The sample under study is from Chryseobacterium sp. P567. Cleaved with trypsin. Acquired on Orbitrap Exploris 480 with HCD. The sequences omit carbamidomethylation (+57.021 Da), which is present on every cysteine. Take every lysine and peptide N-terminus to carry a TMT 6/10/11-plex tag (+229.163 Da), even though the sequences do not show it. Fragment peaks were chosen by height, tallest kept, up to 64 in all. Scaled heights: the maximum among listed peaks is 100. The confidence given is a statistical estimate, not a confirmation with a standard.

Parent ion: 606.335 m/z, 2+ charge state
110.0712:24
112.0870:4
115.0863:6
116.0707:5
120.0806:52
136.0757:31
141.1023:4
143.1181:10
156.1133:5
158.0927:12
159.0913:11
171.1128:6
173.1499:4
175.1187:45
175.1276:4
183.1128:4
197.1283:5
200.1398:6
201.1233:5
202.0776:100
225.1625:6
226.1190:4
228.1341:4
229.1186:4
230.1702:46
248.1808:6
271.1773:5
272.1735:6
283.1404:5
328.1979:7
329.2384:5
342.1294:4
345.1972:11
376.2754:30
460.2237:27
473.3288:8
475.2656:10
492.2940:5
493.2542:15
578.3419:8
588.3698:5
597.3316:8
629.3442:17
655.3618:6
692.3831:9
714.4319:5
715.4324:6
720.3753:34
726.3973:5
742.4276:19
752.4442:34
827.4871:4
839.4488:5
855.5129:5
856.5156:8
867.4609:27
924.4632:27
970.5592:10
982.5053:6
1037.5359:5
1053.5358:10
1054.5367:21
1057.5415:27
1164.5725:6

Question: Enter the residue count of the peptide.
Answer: Residue count: 8.

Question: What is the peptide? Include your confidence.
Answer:
* DDFIFGLR (0.99)

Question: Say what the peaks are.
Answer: imm(F) (120.0806), whole tag (230.1702), y1 (175.1187), b4 (720.3753), y6 (752.4442), b2 (460.2237), b6 (924.4632), y1-17 (158.0927), b1 (345.1972), y4-17 (475.2656), a4 (692.3831), p-18^2 (597.3316), y3-17 (328.1979), y4 (492.2940), y2-17 (271.1773), imm(R-17) (112.0870)